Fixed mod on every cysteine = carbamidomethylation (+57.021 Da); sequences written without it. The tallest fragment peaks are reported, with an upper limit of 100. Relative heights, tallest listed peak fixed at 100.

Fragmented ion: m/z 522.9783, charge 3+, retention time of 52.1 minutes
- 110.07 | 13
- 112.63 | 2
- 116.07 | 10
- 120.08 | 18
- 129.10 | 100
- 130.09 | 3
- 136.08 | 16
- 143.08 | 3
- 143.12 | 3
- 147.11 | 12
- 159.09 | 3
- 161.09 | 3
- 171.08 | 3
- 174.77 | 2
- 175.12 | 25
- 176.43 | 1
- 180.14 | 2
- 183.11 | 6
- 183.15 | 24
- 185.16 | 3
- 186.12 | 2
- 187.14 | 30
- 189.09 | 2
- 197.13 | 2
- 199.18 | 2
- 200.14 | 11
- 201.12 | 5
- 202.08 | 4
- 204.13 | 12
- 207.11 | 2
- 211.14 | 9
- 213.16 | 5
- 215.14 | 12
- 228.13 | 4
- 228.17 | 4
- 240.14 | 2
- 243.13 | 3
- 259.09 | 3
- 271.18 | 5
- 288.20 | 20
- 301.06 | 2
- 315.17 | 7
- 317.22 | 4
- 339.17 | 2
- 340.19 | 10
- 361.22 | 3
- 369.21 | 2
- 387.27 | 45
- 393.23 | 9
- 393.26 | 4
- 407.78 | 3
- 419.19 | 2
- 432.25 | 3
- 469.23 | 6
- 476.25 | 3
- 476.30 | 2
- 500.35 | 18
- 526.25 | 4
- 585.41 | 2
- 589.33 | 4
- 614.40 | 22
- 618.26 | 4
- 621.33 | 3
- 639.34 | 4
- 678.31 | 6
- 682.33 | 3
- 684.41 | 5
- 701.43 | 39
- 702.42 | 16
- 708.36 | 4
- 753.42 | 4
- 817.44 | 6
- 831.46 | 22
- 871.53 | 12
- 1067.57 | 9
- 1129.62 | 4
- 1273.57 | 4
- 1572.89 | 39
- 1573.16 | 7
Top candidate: VKPLEEGLSNIVIR - secure
PTMs: none
Precursor mass error: -0.7 ppm
Explained intensity: 34%
Protein match: ethanolamine kinase (A0A3Q0KCM7)
Location: 45-58
Precursor neutral mass: 1565.913 Da
Stretches of unproven order: V1-K2, P3-L4
Ions assigned:
y(1)+: 175.12
b(2)-NH3+: 211.14
b(2)+: 228.17
y(2)-NH3+: 271.18
y(2)+: 288.20
int LSN: 315.17
b(6)-NH3++: 340.19
y(3)+: 387.27
int PLEE: 469.23
y(4)+: 500.35
int PLEEG: 526.25
y(5)+: 614.40
y(6)-NH3+: 684.41
y(6)+: 701.43
b(7)+: 753.42
y(8)+: 871.53
b(10)+: 1067.57
y(10)+: 1129.62

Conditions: The biological source of the sample is Schistosoma mansoni. Experimental condition: material: esophageal fragment; time: adult, 45 days after mouse infection. Proteins were proteolysed with trypsin.